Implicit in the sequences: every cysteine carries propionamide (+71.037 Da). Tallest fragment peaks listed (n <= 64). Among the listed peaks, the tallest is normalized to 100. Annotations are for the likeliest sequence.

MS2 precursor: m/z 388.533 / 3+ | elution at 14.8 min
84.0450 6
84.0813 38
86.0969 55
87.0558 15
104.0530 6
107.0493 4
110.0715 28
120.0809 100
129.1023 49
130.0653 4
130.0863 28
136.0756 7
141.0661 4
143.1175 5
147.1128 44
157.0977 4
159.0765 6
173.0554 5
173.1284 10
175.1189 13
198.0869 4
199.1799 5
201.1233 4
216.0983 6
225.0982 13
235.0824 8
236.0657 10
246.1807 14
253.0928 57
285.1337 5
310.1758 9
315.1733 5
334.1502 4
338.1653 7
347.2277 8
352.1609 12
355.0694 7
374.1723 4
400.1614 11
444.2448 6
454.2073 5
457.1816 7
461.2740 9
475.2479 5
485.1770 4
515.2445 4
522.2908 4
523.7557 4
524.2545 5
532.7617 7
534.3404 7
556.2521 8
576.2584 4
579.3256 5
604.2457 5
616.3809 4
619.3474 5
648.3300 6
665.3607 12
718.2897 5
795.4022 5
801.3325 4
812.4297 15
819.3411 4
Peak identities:
| m/z | ion |
|---|---|
| 84.0813 | immonium K-NH3 |
| 87.0558 | immonium N |
| 110.0715 | immonium H |
| 120.0809 | immonium F |
| 129.1023 | y1-H2O+ |
| 130.0863 | y1-NH3+ |
| 147.1128 | y1+ |
| 173.1284 | int. TV-CO |
| 198.0869 | int. NT-H2O |
| 201.1233 | int. TV |
| 216.0983 | int. NT |
| 225.0982 | int. DH-CO |
| 246.1807 | y2+ |
| 253.0928 | int. DH |
| 285.1337 | int. HF |
| 334.1502 | b3-H2O+ |
| 347.2277 | y3+ |
| 352.1609 | b3+ |
| 400.1614 | int. DHF |
| 444.2448 | y4-NH3+ |
| 457.1816 | int. DHFG |
| 461.2740 | y4+ |
| 475.2479 | y8++ |
| 523.7557 | y9-H2O++ |
| 524.2545 | y9-H2O++ iso1 |
| 532.7617 | y9++ |
| 556.2521 | b5+ |
| 648.3300 | y6-NH3+ |
| 665.3607 | y6+ |
| 795.4022 | y7-NH3+ |
| 812.4297 | y7+ |
Sequences that fit:
1) VDHFGFNTVK (confidence 0.99)
Modifications: none
Calculated mass: 1162.5771 Da
Explained intensity: 69%
Backbone bonds with an ion: 9 of 9
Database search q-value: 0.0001
Protein match: Lysosomal Pro-X carboxypeptidase (PRCP, P42785)
Position in protein: 57-66
Protein's organism: Homo sapiens
Neutral mass: 1162.577 Da

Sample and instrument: The biological source of the sample is Homo sapiens. Sample details: material: brain tissue, Brodmann area 39; extract: sarkosyl-insoluble fraction; clinical group: progressive supranuclear palsy. Digestion: trypsin. Acquired on Q Exactive HF with HCD.